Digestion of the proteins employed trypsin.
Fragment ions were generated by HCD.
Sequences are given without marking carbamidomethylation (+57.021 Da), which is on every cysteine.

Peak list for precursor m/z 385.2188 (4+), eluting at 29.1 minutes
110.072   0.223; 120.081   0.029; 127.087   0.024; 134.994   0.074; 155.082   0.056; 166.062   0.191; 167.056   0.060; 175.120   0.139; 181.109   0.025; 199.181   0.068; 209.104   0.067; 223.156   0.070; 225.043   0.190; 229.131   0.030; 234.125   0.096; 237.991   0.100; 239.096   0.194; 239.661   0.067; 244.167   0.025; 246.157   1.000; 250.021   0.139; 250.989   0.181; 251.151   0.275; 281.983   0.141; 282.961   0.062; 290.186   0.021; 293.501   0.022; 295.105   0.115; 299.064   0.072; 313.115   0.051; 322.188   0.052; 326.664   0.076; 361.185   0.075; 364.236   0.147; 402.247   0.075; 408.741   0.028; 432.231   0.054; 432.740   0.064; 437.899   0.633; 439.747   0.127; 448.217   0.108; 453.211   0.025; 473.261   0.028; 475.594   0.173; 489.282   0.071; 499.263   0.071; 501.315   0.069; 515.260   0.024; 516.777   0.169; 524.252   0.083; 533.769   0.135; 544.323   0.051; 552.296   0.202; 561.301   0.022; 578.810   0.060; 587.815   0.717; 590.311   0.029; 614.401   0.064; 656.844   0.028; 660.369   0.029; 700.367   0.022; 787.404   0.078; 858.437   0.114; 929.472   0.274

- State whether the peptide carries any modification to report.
  No, nothing to report.

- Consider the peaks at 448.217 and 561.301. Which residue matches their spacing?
  The two peaks differ by 113.084; this matches leucine or isoleucine (L/I), residue mass 113.084.

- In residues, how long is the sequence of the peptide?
  Its length is 14 residues.

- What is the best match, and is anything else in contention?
  * LIHAASERVLSDAR, confident, 99%

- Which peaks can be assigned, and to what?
  imm H 110.072, y1 175.120, internal-HA-CO 181.109, a2 199.181, internal-HA 209.104, internal-IH-CO 223.156, y2-NH3 229.131, y2 246.157, internal-IH 251.151, b8(3+) 293.501, internal-IHA 322.188, y3 361.185, b3 364.236, y7(2+) 408.741, y12(3+) 437.899, b8(2+) 439.747, y4 448.217, y8(2+) 473.261, y13(3+) 475.594, b9(2+) 489.282, y9(2+) 516.777, y10(2+) 552.296, y5 561.301, y11-H2O(2+) 578.810, y11(2+) 587.815, y6 660.369

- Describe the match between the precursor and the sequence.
  Compared with the calculated m/z (385.2166), the error amounts to +5.7 ppm.

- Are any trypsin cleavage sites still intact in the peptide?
  Missed sites: 1, after R8.